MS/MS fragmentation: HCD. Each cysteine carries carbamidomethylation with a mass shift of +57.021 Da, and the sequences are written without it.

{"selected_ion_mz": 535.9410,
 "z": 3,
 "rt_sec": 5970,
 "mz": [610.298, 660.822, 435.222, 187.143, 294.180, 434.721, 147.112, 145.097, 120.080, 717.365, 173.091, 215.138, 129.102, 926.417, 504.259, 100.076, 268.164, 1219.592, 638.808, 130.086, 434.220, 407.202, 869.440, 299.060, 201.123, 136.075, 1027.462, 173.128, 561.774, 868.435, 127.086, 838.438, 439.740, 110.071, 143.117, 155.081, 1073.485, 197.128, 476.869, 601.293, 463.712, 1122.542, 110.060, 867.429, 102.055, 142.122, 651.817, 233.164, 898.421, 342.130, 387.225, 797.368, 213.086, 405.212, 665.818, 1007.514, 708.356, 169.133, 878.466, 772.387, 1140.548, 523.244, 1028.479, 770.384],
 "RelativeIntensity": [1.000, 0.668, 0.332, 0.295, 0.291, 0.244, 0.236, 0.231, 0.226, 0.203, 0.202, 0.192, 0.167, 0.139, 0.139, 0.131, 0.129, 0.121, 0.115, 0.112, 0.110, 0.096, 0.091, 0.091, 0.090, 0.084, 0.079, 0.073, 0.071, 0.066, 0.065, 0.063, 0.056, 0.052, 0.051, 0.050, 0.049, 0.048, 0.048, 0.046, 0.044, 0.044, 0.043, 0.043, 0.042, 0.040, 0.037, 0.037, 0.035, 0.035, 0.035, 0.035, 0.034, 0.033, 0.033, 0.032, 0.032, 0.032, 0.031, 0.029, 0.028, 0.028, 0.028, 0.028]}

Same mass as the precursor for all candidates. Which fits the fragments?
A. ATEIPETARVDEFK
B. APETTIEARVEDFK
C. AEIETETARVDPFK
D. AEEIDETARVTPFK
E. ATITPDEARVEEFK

Option: E; peptide: ATITPDEARVEEFK. Matching the b and y ions to the spectrum gives 4 for A, 2 for B, 2 for C, 2 for D and 14 for E.

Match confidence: 99%
Fragment ions:
ion	m/z
immonium E	102.055
immonium F	120.080
y1-H2O	129.102
y1-NH3	130.086
a2	145.097
y1	147.112
b2-H2O	155.081
b2	173.091
internal TI-CO	187.143
internal TI-H2O	197.128
internal PD	213.086
internal TI	215.138
b3-H2O	268.164
y2	294.180
internal PDE	342.130
b4	387.225
y3-H2O	405.212
y7++	439.740
y8++	504.259
y9++	561.774
y10-H2O++	601.293
y10++	610.298
y11-H2O++	651.817
y11++	660.822
y12-H2O++	708.356
y12++	717.365
y7	878.466
y8	1007.514
y9	1122.542
y10	1219.592